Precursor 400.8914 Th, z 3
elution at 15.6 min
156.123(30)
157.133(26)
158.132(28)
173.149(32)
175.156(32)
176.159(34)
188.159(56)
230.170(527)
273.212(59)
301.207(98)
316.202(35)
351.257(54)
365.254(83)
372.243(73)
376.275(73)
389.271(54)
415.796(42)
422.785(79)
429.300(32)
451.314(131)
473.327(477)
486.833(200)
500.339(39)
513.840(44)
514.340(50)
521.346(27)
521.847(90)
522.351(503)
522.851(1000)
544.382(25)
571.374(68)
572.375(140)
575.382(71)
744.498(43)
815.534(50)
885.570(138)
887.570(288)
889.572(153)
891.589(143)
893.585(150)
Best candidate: (ac)-MNLQAQPK(tmt)
Est. probability: 90%
Not ruled out: none in contention
Modified residues: acetylation on the N-terminus and a TMT 6/10/11-plex tag on K8
Monoisotopic mass: 1199.6535 Da
Mass error: -1.0 ppm
Bond coverage: 2 of 7
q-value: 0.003
Measured neutral mass: 1199.652 Da
Residues the ladder does not order: M1-Q6
Fragment assignments: 230.170 -> tag ion | 473.327 -> y2 | 376.275 -> y1

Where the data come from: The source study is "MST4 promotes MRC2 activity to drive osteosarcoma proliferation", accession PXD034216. The sample derives from Homo sapiens. Recorded for this sample: strain: SaOS-2; material: osteosarcoma cells; tmt mix: MST4 overexpression and empty vector control, three replicates each. Digestion of the proteins employed trypsin. The spectra come from Orbitrap Fusion, and fragmentation was by HCD.